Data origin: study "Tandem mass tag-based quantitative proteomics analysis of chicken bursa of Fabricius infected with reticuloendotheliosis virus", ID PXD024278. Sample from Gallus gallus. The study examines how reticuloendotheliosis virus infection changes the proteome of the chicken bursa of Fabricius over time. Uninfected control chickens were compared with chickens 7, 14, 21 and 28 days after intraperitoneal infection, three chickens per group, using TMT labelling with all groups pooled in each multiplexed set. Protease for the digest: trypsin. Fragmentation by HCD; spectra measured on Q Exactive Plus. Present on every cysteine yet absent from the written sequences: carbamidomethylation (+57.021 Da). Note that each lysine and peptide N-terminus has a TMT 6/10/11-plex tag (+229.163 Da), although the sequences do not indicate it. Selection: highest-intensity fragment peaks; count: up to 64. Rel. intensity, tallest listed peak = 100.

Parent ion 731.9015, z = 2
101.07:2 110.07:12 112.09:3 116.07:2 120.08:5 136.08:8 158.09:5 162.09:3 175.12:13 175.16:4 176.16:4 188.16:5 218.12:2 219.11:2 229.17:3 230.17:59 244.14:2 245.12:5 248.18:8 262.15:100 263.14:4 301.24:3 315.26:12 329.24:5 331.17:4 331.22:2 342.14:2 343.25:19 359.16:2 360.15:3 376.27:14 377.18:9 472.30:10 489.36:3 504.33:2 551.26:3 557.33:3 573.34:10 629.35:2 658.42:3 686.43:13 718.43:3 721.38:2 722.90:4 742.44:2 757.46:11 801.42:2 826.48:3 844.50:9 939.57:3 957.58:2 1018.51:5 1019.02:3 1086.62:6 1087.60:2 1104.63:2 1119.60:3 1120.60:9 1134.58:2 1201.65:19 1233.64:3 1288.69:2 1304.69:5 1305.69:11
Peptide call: IETLASLEN[Deamidated]SR (prob. 99%)
Chemical formula: C59[13C]4H108N15[15N]O23
Precursor mass error: +0.5 ppm
Share of listed intensity explained: 66%
Backbone bonds with an ion: 10 of 10
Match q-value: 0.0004
Protein match: CAP-Gly domain-containing linker protein 1 (CLIP1, O42184)
Protein positions: 1094-1104
Labelled peaks: 112.09 is imm R-NH3 | 158.09 is y1-NH3 | 175.12 is y1 | 230.17 is cleaved tag | 244.14 is y2-H2O | 245.12 is y2-NH3 | 262.15 is y2 | 315.26 is a1 | 343.25 is b1 | 359.16 is y3-H2O | 360.15 is y3-NH3 | 377.18 is y3 | 472.30 is b2 | 573.34 is b3 | 686.43 is b4 | 722.90 is prec-H2O++ | 757.46 is b5 | 826.48 is b6-H2O | 844.50 is b6 | 939.57 is b7-H2O | 957.58 is b7 | 1086.62 is b8 | 1201.65 is b9 | 1288.69 is b10